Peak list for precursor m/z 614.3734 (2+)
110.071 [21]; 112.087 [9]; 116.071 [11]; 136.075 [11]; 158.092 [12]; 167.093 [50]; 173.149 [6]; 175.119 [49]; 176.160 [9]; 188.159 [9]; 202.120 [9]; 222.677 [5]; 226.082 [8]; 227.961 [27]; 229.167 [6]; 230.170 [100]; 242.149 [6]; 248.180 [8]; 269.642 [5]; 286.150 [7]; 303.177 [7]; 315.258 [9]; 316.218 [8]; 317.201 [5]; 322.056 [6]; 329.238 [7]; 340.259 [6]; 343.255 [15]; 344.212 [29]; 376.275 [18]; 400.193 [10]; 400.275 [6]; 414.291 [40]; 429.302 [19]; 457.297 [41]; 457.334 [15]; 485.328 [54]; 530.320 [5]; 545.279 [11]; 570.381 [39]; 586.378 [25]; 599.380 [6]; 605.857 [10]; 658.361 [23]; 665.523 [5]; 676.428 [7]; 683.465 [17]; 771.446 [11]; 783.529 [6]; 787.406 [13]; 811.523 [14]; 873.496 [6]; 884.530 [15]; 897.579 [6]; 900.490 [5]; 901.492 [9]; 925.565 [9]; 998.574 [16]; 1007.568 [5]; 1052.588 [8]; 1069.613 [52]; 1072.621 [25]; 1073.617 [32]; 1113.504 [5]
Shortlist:
1. [+229.1629]-NLILQNQR, confident
Modified residues: a TMT 6/10/11-plex tag on the N-terminus
Formula: C50[13C]4H95N16[15N]O15
Mass error: +2.0 ppm
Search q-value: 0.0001
Residues whose order the peaks leave open: none
Ions assigned:
112.087 → Imm-R-17
158.092 → y(1)-17
175.119 → y(1)
230.170 → cleaved tag
286.150 → y(2)-17
303.177 → y(2)
316.218 → a(1)
340.259 → int LIL
344.212 → b(1)
400.193 → y(3)-17
429.302 → a(2)
457.297 → b(2)
545.279 → y(4)
570.381 → b(3)
605.857 → precursor-17^2+
658.361 → y(5)
683.465 → b(4)
771.446 → y(6)
783.529 → a(5)
811.523 → b(5)
884.530 → y(7)
925.565 → b(6)

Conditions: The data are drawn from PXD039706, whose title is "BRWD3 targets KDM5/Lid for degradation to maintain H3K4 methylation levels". The biological material was derived from Drosophila melanogaster. Recorded for this sample: material: embryos; time: 18-24 h after egg laying; extract: anti-HA immunoprecipitation; mixed conditions: BRWD3-HA IP and Oregon-R control IP, 3 replicates each. Protein digestion was performed with trypsin. How were the spectra acquired? On Orbitrap Fusion, using HCD.